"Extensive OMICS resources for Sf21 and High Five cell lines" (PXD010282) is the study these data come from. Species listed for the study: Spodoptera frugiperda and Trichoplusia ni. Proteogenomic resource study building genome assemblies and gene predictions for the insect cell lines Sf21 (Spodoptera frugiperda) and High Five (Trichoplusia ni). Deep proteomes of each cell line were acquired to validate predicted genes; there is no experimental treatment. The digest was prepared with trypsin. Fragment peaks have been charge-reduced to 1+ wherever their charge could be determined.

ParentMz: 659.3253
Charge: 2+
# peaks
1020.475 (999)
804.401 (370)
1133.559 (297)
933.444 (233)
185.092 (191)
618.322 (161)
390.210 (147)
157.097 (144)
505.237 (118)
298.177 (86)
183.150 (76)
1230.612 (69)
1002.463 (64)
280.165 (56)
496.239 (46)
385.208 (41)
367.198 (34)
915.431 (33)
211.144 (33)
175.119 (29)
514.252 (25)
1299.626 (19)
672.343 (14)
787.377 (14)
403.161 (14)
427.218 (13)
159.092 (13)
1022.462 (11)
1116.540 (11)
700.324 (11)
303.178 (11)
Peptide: SPISEWLDSQR (confidence 99%)
From protein: Cysteine--tRNA ligase, cytoplasmic (LOC113508287, A0A7E5X3M7) | Position in protein: 183-193 | Taxon: Trichoplusia ni | Precursor neutral mass: 1316.636 Da | Stretches of unproven order: none
Fragment ions:
157.097 a2
159.092 imm(W)
175.119 y1
183.150 internal PI-CO
185.092 b2
211.144 internal PI
280.165 b3-H2O
298.177 b3
303.178 y2
367.198 b4-H2O
385.208 b4
390.210 y3
403.161 internal SEW
427.218 internal PISE
496.239 b5-H2O
505.237 y4
514.252 b5
618.322 y5
787.377 y6-NH3
804.401 y6
915.431 y7-H2O
933.444 y7
1002.463 y8-H2O
1020.475 y8
1116.540 y9-NH3
1133.559 y9
1230.612 y10